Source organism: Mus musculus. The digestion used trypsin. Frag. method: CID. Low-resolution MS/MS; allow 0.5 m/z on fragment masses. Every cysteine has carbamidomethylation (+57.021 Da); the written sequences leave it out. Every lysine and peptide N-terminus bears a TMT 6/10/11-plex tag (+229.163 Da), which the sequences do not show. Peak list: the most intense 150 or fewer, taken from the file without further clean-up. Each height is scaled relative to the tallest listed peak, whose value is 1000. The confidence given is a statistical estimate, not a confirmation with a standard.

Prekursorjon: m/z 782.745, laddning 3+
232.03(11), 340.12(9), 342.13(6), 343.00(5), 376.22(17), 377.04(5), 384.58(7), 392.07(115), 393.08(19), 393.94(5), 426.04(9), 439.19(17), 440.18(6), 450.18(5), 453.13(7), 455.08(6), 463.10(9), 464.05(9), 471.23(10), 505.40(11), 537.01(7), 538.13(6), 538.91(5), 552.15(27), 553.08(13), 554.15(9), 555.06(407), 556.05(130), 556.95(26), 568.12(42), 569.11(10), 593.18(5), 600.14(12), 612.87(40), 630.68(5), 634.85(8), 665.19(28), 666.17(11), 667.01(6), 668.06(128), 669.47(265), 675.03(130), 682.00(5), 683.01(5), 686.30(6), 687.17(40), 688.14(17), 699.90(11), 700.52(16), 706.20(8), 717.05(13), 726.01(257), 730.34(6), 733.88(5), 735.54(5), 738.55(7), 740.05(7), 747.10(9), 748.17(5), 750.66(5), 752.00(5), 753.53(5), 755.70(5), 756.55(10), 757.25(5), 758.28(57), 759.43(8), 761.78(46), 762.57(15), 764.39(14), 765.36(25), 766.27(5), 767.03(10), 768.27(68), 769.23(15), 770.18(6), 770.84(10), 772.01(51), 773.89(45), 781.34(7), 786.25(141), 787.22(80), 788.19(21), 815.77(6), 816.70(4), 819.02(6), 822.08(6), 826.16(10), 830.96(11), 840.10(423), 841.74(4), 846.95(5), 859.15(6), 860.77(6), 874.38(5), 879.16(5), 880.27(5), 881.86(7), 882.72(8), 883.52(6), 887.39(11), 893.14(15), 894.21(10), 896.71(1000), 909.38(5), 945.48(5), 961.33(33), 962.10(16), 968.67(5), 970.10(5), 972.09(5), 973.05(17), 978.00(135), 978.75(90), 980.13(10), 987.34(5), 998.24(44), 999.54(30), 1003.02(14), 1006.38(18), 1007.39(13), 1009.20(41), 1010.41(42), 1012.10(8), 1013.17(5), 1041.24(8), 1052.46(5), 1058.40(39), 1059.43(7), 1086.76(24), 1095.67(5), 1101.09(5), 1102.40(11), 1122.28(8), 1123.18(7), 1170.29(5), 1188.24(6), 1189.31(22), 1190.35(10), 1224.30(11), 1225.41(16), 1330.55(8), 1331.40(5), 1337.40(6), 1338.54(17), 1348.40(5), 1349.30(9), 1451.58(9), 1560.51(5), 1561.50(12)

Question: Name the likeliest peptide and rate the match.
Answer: LQESVPDPELIDLIYCGR
Assignment confidence: high
Competing matches: none in contention

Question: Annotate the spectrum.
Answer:
| m/z | ion |
|---|---|
| 896.71 | b14^2 |
| 840.10 | b13^2 |
| 555.06 | y4 |
| 669.47 | b10^2 |
| 726.01 | b11^2 |
| 786.25 | b5 |
| 978.00 | b15^2 |
| 675.03 | y11^2 |
| 556.05 | y4 13C |
| 668.06 | y5 |
| 392.07 | y3 |
| 787.22 | b5 13C |
| 768.27 | b5-H2O |
| 758.28 | a5 |
| 998.24 | b7 |
| 1009.20 | y8 |
| 612.87 | b9^2 |
| 687.17 | b4 |
| 1058.40 | b16^2 |
| 1086.76 | b17^2 |
| 393.08 | y3 13C |
| 688.14 | b4 13C |
| 769.23 | b5-H2O 13C |

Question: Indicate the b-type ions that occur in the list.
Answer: b4, b5, b7, b9, b10, b11, b13, b14, b15, b16 and b17.

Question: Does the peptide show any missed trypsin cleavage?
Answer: It has none.